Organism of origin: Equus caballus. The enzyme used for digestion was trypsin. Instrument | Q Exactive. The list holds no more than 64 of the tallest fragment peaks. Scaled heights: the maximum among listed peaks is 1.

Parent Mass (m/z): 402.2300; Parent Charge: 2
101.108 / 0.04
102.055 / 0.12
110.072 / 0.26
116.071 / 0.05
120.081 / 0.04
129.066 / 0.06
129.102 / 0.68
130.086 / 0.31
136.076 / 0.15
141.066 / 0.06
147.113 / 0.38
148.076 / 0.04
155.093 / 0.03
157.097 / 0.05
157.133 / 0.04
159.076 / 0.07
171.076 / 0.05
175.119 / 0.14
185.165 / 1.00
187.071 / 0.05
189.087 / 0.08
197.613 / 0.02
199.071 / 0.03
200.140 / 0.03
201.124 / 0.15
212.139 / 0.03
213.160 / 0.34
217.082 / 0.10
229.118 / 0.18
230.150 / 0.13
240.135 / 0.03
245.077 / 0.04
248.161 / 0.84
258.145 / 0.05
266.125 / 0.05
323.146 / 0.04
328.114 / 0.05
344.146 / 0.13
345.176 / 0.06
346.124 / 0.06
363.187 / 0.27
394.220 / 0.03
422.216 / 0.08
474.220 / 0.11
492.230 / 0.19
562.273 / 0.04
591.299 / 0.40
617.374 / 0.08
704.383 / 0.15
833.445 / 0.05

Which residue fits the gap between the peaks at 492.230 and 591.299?
The gap amounts to 99.069; the matching residue is valine (V) at residue mass 99.068.

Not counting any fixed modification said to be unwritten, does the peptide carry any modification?
No, there is none to report.

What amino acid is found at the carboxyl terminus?
Lysine, i.e. K.

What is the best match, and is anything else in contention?
1. VLVEDTK (confidence 99%)

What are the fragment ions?
147.11	y1
248.16	y2
363.19	y3
492.23	y4
591.30	y5
704.38	y6
213.16	b2
129.10	y1-H2O
130.09	y1-NH3
230.15	y2-H2O
345.18	y3-H2O
474.22	y4-H2O
185.17	a2
189.09	internal-DT-CO
199.07	internal-DT-H2O
201.12	internal-VE-CO
217.08	internal-DT
229.12	internal-VE
245.08	internal-ED
328.11	internal-EDT-H2O
344.15	internal-VED
346.12	internal-EDT
101.11	imm K
102.06	imm E

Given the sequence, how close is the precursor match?
Calculation gives m/z 402.2291, hence an error of +2.3 ppm.

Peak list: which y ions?
y1, y2, y3, y4, y5 and y6.

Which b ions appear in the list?
b2.

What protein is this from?
Talin 1 (TLN1, A0A9L0T6A2), residues 2025 to 2031.